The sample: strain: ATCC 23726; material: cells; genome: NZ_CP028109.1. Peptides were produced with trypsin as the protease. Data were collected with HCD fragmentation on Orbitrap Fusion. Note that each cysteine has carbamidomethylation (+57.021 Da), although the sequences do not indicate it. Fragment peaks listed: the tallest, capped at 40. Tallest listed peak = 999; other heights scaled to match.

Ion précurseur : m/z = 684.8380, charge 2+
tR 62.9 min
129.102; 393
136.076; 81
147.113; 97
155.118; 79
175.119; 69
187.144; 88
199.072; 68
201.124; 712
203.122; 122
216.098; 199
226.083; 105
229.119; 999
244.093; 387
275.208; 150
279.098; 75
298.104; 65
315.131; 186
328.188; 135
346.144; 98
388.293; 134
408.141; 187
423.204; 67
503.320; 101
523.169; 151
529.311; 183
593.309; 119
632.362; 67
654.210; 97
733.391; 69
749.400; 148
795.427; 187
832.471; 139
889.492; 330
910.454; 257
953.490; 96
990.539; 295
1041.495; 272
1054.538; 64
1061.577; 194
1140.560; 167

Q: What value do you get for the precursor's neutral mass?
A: In daltons, 1367.661, from (m/z − 1.00728) × 2.

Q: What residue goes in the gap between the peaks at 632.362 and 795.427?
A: Between the peaks lies a gap of 163.065, matching tyrosine (Y), for which the residue mass is 163.063.

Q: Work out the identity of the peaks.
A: 147.113 -> y1 | 275.208 -> y2 | 388.293 -> y3 | 503.320 -> y4 | 632.362 -> y5 | 795.427 -> y6 | 910.454 -> y7 | 1041.495 -> y8 | 1140.560 -> y9 | 229.119 -> b2 | 328.188 -> b3 | 129.102 -> y1-H2O | 201.124 -> a2 | 279.098 -> internal DY | 346.144 -> internal VMD | 408.141 -> internal DYE | 523.169 -> internal DYED | 136.076 -> Y immonium

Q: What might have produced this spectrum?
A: VEVMDYEDLKK
Confidence in the match: almost certain
Close rivals: -

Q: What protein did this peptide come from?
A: Putative pyruvate synthase (HMPREF3221_01642, A0A133NQM4), residues 183 to 193 (other genes whose proteins hold it: 1).

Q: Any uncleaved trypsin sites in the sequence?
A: Yes; the enzyme missed 1, after K10.